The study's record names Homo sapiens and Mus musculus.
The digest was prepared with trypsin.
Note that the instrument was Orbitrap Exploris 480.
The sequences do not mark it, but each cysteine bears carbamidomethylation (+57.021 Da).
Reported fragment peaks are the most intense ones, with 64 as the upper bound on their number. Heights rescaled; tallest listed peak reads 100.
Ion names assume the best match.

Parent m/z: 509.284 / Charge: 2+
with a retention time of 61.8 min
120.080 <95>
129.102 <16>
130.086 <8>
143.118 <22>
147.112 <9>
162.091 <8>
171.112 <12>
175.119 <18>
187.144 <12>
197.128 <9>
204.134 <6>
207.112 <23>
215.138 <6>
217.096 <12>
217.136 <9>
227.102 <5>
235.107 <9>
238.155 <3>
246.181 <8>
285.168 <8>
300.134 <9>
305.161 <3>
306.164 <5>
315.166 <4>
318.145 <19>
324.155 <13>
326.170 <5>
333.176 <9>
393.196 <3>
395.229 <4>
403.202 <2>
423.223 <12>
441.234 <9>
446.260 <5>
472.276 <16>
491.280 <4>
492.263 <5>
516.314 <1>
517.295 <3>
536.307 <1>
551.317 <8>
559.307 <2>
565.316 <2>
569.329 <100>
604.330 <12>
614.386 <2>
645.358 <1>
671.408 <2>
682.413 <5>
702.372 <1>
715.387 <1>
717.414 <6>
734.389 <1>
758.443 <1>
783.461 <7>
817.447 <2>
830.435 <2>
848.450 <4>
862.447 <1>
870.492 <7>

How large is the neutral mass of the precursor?
The expression (m/z − 1.00728) × 2 evaluates to 1016.553 Da.

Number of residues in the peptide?
Number of residues: 9.

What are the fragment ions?
- imm F, 120.080
- y1-H2O, 129.102
- y1-NH3, 130.086
- y1, 147.112
- TL-CO internal, 187.144
- TL-H2O internal, 197.128
- a2, 207.112
- TL internal, 215.138
- b2-H2O, 217.096
- PE internal, 227.102
- b2, 235.107
- y2, 246.181
- y5++, 285.168
- b3-H2O, 318.145
- PPE internal, 324.155
- PEV internal, 326.170
- PPEV internal, 423.223
- y4, 472.276
- y5-H2O, 551.317
- y5, 569.329
- y6, 682.413
- y7, 783.461
- y8, 870.492

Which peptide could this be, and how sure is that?
FSTLPPEVK
Estimated confidence: 99%